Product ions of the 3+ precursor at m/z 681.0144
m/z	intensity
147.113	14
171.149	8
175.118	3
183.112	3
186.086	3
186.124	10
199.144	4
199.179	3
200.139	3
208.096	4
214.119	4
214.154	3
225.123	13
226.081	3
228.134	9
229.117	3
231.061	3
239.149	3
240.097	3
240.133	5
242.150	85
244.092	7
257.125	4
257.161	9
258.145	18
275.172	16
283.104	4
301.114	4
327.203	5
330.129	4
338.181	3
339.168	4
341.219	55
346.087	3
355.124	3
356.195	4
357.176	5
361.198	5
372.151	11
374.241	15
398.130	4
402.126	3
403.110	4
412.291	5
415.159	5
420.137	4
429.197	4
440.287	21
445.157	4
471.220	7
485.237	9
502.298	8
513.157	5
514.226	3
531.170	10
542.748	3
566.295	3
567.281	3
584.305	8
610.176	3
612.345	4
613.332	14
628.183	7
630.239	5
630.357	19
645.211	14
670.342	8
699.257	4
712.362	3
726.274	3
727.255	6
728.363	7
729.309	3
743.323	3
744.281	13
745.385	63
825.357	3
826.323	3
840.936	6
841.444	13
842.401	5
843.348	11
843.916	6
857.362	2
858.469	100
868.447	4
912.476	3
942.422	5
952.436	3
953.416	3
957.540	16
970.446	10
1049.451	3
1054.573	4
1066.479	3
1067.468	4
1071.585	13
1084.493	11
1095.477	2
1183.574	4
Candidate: IQVVN[Deamidated]DN[Deamidated]GQNVLDQQVQK
Conf.: 95%
Molecular formula: C85H141N25O33
Theoretical neutral mass: 2040.0124 Da
Explained intensity: 76%
Bond coverage: 13 of 17
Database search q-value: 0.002
Measured neutral mass: 2040.021 Da
Order taken from the database: I1-Q2, N5-D6, N7-Q9
Fragment matches: 147.113 y1; 275.172 y2; 374.241 y3; 502.298 y4; 630.357 y5; 745.385 y6; 858.469 y7; 957.540 y8; 1071.585 y9; 242.150 b2; 341.219 b3; 440.287 b4; 670.342 b6; 970.446 b9; 1084.493 b10; 257.161 y2-H2O; 258.145 y2-NH3; 613.332 y5-NH3; 728.363 y6-NH3; 841.444 y7-NH3; 225.123 b2-NH3; 825.357 b8-NH3; 952.436 b9-H2O; 953.416 b9-NH3; 1066.479 b10-H2O; 1067.468 b10-NH3; 214.154 a2; 412.291 a4; 171.149 internal-VV-CO; 186.086 internal-GQ; 186.124 internal-NV-CO; 199.144 internal-VV; 200.139 internal-QV-CO; 214.119 internal-NV; 228.134 internal-QV; 229.117 internal-LD; 231.061 internal-N[Deamidated]D; 244.092 internal-DQ; 257.125 internal-QQ; 301.114 internal-N[Deamidated]GQ; 327.203 internal-QVV; 330.129 internal-VN[Deamidated]D; 346.087 internal-N[Deamidated]DN[Deamidated]; 356.195 internal-QQV; 357.176 internal-LDQ; 372.151 internal-DQQ; 403.110 internal-N[Deamidated]DN[Deamidated]G; 415.159 internal-N[Deamidated]GQN; 429.197 internal-VVN[Deamidated]D; 445.157 internal-VN[Deamidated]DN[Deamidated]; 471.220 internal-DQQV; 485.237 internal-LDQQ

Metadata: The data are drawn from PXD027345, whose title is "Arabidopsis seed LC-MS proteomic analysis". Species of origin: Arabidopsis thaliana. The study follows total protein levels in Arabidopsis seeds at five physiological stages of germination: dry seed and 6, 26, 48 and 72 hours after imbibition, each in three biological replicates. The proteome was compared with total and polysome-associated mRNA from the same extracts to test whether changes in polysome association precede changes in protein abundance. Sample conditions: strain: Columbia-0; material: germinating seeds; genotype: wild type; extract: total protein, chloroform/methanol precipitation, tryptic digest. The digesting enzyme was trypsin. The spectra come from Q Exactive HF, and fragmentation was by HCD.